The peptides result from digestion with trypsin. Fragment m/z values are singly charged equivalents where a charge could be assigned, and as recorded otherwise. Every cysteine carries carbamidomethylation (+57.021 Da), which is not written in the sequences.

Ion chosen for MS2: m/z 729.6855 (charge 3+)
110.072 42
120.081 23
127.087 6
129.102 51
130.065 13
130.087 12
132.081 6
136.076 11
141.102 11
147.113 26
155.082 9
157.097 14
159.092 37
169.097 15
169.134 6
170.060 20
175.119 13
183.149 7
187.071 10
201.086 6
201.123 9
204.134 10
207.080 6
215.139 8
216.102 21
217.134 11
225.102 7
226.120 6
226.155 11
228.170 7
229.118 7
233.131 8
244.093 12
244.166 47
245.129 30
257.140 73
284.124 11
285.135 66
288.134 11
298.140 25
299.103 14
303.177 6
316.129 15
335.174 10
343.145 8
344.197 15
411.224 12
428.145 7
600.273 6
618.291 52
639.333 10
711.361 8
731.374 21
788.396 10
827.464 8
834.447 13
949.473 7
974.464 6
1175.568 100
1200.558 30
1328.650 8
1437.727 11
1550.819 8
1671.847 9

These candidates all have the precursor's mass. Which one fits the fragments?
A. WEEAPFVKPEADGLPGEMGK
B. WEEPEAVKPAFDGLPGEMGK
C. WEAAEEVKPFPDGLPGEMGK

Select A (WEEAPFVKPEADGLPGEMGK).

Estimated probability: 99%
Marked peaks: y1 (147.113) | y2 (204.134) | y3 (335.174) | y6 (618.291) | y7 (731.374) | y8 (788.396) | y10 (974.464) | y12 (1200.558) | y13 (1328.650) | y16 (1671.847) | b2 (316.129) | y1-18 (129.102) | y1-17 (130.087) | a2 (288.134) | internal ADG (244.093) | internal PGE (284.124) | internal EAP (298.140) | internal PFV (344.197) | imm. F (120.081) | imm. W (159.092)